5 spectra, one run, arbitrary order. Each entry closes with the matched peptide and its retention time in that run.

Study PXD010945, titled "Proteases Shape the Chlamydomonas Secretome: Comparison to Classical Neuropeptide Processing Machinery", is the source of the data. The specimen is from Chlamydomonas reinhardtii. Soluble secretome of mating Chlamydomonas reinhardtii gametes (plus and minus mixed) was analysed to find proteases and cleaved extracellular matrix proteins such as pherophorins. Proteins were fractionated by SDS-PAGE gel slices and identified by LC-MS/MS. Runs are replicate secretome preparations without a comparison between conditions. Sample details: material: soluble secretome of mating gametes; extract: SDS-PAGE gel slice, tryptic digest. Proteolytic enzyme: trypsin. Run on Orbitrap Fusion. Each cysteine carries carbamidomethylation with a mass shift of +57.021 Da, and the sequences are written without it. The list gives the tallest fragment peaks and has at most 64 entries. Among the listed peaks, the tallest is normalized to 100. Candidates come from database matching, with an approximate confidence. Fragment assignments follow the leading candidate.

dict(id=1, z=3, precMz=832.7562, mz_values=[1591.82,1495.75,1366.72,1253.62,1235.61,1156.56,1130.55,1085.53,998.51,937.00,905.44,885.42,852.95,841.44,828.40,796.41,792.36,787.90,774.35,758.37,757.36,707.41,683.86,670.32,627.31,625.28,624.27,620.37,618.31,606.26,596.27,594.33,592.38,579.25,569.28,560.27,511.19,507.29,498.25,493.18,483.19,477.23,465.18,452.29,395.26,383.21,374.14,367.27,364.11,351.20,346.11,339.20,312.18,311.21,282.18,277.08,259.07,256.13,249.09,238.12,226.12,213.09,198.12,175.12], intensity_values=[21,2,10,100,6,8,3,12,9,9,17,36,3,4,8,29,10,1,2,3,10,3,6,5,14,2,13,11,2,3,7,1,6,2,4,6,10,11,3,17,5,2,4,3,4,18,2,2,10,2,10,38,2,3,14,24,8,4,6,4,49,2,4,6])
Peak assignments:
mz,ion
175.12,y1 +R
312.18,y2 +H
383.21,y3 +A
498.25,y4 +D
569.28,y5 +A
670.32,y6 +T
757.36,y7 +S
828.40,y8 +A
885.42,y9 +G
998.51,y10 +L
1085.53,y11 +S
1156.56,y12 +A
1253.62,y13 +P
627.31,y13++
1366.72,y14 +L
683.86,y14++
1591.82,y16 +PQ
796.41,y16++
852.95,y17++ +I
937.00,y19++ +PA
277.08,b2 +M[+15.9949]E
364.11,b3 +S
511.19,b4 +F
624.27,b5 +L
792.36,b7 +PA
905.44,b8 +I
1130.55,b10 +PQ
1235.61,y13-H2O
618.31,y13-H2O++
787.90,y16-NH3++
213.09,b2-CH4SO
259.07,b2-H2O
346.11,b3-H2O
493.18,b4-H2O
560.27,b5-CH4SO
606.26,b5-H2O
774.35,b7-H2O
841.44,b8-CH4SO
249.09,a2
483.19,a4
596.27,a5
198.12,int PQ-CO
226.12,int PQ
238.12,int PAS-H2O
256.13,int PAS
282.18,int LPA
339.20,int IPQ
395.26,int LPAI
452.29,int IPQL
507.29,int PAIPQ
594.33,int PQLPAS
620.37,int PAIPQL
Putative IDs:
  M[+15.9949]ESFLPAIPQLPASLGASTADAHR	99%
RT (min): 125.2

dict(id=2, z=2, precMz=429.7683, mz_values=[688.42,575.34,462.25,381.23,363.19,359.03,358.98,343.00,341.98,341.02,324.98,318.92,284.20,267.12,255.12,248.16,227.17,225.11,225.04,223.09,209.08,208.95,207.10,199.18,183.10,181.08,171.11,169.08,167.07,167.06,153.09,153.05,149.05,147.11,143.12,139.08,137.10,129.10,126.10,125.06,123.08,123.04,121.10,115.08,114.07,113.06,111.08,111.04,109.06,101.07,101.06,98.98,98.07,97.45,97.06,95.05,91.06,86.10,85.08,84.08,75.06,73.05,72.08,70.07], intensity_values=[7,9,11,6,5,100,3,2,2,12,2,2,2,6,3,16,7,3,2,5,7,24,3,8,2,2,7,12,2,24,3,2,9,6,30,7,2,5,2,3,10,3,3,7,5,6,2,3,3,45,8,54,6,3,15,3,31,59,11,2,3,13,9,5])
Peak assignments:
mz,ion
147.11,y1 +K
248.16,y2 +T
363.19,y3 +D
462.25,y4 +V
575.34,y5 +L
688.42,y6 +L
171.11,b2 +GL
284.20,b3 +L
129.10,y1-H2O
143.12,a2
72.08,imm V
84.08,imm K-NH3
86.10,imm L/I
Putative IDs:
  GLLLVDTK	99%
RT (min): 77.3

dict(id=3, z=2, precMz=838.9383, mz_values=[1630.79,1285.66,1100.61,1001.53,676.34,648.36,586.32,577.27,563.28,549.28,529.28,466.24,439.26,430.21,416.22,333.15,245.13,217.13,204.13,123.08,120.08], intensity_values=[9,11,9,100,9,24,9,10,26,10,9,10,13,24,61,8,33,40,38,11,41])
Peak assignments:
mz,ion
204.13,y2 +GK
416.22,y4 +PD
563.28,y5 +F
1001.53,y9
1100.61,y10 +V
1285.66,y12 +GQ
245.13,b2 +FP
577.27,b5 +FGQ
676.34,b6 +V
217.13,a2
549.28,a5
333.15,int FGQ
430.21,int PFGQ
439.26,int PVLE
529.28,int PFGQV
586.32,int PVLEF
120.08,imm F
Putative IDs:
  FPFGQVPVLEFPDGK	99%
RT (min): 135.7

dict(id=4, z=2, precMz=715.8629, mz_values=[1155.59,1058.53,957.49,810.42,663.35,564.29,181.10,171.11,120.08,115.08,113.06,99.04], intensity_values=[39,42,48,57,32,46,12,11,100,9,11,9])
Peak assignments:
mz,ion
564.29,y5
663.35,y6 +V
810.42,y7 +F
957.49,y8 +F
1058.53,y9 +T
1155.59,y10 +P
120.08,imm F
Putative IDs:
  AGFPTFFVGQFGR	99%
RT (min): 130.2

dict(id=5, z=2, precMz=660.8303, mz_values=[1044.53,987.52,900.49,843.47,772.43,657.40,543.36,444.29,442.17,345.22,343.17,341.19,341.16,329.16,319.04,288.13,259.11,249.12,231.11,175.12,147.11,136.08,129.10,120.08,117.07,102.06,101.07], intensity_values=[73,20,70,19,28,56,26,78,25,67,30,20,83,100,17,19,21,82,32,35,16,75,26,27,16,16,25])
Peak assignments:
mz,ion
175.12,y1 +R
345.22,y3 +GL
444.29,y4 +V
543.36,y5 +V
657.40,y6 +N
772.43,y7 +D
843.47,y8 +A
900.49,y9 +G
987.52,y10 +S
1044.53,y11 +G
259.11,b2-H2O
102.06,a1
249.12,a2
120.08,imm F
Putative IDs:
  EFGSGADNVVGLR	99%
RT (min): 77.3